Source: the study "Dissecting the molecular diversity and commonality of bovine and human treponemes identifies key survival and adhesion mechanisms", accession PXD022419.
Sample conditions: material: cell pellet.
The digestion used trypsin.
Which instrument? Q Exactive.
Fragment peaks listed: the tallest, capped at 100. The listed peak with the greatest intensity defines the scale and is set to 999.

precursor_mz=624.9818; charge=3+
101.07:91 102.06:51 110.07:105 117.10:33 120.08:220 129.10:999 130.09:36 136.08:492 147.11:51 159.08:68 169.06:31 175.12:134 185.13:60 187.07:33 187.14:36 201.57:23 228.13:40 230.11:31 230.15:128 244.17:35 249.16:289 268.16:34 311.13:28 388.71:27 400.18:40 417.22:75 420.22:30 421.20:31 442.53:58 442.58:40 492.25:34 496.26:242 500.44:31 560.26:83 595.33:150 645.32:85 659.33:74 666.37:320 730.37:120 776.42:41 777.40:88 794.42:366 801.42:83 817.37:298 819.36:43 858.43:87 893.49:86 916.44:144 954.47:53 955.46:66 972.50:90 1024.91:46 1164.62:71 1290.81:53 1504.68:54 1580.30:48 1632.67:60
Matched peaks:
175.12,y1
230.11,y3(2+)
560.26,y4
659.33,y5
730.37,y6
858.43,y7
230.15,b2
645.32,b7
817.37,b9
916.44,b10
496.26,y4-64
595.33,y5-64
666.37,y6-64
794.42,y7-64
421.20,y7-17(2+)
1164.62,y11-64
400.18,b9-18(2+)
101.07,imm. Q
102.06,imm. E
110.07,imm. H
Assignment: TKGEAGTGDVVQAVTHM(ox)R (high, 99%)
Chemical formula: C76H129N25O28S
Calculated mass: 1871.9160 Da
Bond coverage: 10 of 17
Residues the ladder does not order: T1-K2, G3-T7, G8-D9, H16-M17